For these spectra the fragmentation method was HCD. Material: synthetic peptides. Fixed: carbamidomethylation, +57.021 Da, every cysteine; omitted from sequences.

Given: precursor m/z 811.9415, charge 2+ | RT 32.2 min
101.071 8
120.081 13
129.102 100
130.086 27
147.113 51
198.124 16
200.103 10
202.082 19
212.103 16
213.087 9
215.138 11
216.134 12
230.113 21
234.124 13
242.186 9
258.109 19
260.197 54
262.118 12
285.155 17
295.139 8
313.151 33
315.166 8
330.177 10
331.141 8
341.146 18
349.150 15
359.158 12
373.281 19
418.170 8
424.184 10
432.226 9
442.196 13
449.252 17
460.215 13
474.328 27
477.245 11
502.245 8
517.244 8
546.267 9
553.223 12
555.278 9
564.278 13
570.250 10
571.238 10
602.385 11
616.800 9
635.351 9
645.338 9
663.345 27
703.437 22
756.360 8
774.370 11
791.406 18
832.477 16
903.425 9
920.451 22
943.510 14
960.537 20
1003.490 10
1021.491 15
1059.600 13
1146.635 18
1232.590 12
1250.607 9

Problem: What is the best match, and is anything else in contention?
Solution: KSNFSVQETQTLLK (near certain)

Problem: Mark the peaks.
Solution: [(101.071, "imm Q"), (120.081, "imm F"), (129.102, "y1-H2O"), (130.086, "y1-NH3"), (147.113, "y1"), (198.124, "b2-H2O"), (202.082, "internal-SN"), (212.103, "internal-TQ-H2O"), (215.138, "internal-TL"), (216.134, "b2"), (230.113, "internal-TQ"), (234.124, "internal-NF-CO"), (242.186, "y2-H2O"), (258.109, "internal-QE"), (260.197, "y2"), (262.118, "internal-NF"), (313.151, "b3-NH3"), (315.166, "internal-SVQ"), (330.177, "b3"), (331.141, "internal-SNF-H2O"), (341.146, "internal-QET-H2O"), (349.150, "internal-SNF"), (359.158, "internal-QET"), (373.281, "y3"), (449.252, "a4"), (460.215, "b4-NH3"), (474.328, "y4"), (477.245, "b4"), (502.245, "b9-H2O++"), (546.267, "b5-H2O"), (564.278, "b5"), (602.385, "y5"), (616.800, "b11-H2O++"), (635.351, "a6"), (645.338, "b6-H2O"), (663.345, "b6"), (703.437, "y6"), (791.406, "b7"), (832.477, "y7"), (903.425, "b8-NH3"), (920.451, "b8"), (943.510, "y8-NH3"), (960.537, "y8"), (1003.490, "b9-H2O"), (1021.491, "b9"), (1059.600, "y9"), (1146.635, "y10"), (1232.590, "b11-H2O"), (1250.607, "b11")]

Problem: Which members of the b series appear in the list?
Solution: b2, b3, b4, b5, b6, b7, b8, b9 and b11.